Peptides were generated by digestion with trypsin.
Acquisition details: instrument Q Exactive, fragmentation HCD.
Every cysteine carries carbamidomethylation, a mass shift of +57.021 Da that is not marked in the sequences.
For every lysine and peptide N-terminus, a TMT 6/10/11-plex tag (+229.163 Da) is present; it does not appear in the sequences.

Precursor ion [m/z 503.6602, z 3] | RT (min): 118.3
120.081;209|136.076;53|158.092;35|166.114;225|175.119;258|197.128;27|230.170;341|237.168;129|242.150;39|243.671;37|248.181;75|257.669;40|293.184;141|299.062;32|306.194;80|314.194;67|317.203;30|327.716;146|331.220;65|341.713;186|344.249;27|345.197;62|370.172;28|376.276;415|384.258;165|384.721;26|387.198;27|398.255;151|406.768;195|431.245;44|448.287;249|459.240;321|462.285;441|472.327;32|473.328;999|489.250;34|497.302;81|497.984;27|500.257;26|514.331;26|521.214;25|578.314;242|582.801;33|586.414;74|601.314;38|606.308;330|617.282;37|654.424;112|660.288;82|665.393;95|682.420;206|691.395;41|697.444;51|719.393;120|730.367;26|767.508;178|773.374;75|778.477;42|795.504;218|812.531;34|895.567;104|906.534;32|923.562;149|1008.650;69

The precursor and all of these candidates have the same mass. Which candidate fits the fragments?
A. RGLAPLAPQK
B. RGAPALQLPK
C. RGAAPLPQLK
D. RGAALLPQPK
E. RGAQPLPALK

B

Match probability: 0.99
Identified fragments:
y2 473.328
b7++ 462.285
y1 376.276
cleaved tag 230.170
b6 795.504
b5 682.420
b5++ 341.713
a6 767.508
b6++ 398.255
b7 923.562
y2++ 237.168
a5 654.424
a7 895.567
b5-NH3 665.393
b3-NH3 497.302
b4++ 306.194
y3 586.414
y4-NH3 697.444
b6-NH3 778.477
b3++ 257.669
int(LQ) 242.150
b7-NH3 906.534
p-NH3+++ 497.984
b3 514.331